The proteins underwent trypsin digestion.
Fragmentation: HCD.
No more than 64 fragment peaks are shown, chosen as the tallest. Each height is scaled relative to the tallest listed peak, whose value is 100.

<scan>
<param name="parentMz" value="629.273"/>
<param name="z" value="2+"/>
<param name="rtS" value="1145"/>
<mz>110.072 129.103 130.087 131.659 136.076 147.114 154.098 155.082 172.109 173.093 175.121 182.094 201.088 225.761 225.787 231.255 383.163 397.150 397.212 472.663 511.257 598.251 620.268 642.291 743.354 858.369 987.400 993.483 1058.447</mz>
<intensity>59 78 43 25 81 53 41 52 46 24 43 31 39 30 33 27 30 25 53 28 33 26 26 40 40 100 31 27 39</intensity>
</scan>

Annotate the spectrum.
147.114 [y1 +K]; 397.212 [y3 +SY]; 511.257 [y4 +N]; 642.291 [y5 +M]; 743.354 [y6 +T]; 858.369 [y7 +D]; 987.400 [y8 +E]; 1058.447 [y9 +A]; 129.103 [y1-H2O]; 130.087 [y1-NH3]; 182.094 [b2-H2O]; 383.163 [b4-NH3]; 598.251 [b6-H2O]; 172.109 [a2]; 620.268 [precursor-H2O++]; 173.093 [internal-AE-CO]; 201.088 [internal-AE]; 136.076 [imm(Y)]

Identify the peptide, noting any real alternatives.
QAAEDTMNSYK
Assignment confidence: 99%
Close rivals: nothing close

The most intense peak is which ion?
The peak at m/z 858.369 belongs to y7, i.e. the last 7 residues (DTMNSYK), charge 1+.

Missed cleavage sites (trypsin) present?
No.

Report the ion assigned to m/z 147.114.
That peak, m/z 147.114, is y1: the last residue (K), charge 1+.